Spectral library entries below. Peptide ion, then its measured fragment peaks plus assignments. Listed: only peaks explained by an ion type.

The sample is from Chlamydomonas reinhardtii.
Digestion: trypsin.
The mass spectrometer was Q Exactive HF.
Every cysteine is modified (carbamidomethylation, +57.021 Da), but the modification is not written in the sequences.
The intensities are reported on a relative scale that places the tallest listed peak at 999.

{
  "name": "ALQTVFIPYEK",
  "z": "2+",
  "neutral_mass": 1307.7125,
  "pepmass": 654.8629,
  "mz": [101.071, 120.081, 157.134, 185.128, 201.123, 212.104, 230.113, 233.128, 242.150, 258.145, 261.123, 276.156, 313.188, 348.191, 390.165, 396.224, 414.234, 439.219, 476.250, 495.293, 518.260, 536.271, 553.798, 649.355, 796.422, 895.490, 996.538],
  "I": [18, 12, 52, 28, 14, 23, 11, 26, 13, 38, 38, 59, 25, 46, 126, 61, 26, 69, 10, 23, 41, 999, 53, 134, 236, 121, 157],
  "ann": ["Imm-Q", "Imm-F", "a2", "b2", "internal-TV", "internal-QT-H2O", "internal-QT", "internal-PY-CO", "internal-LQ", "y2-H2O", "internal-PY", "y2", "b3", "internal-TVF", "internal-PYE", "b4-H2O", "b4", "y3", "internal-QTVF", "b5-H2O", "y4-H2O", "y4", "y9-H2O^2", "y5", "y6", "y7", "y8"]
}
Estimated probability: 99%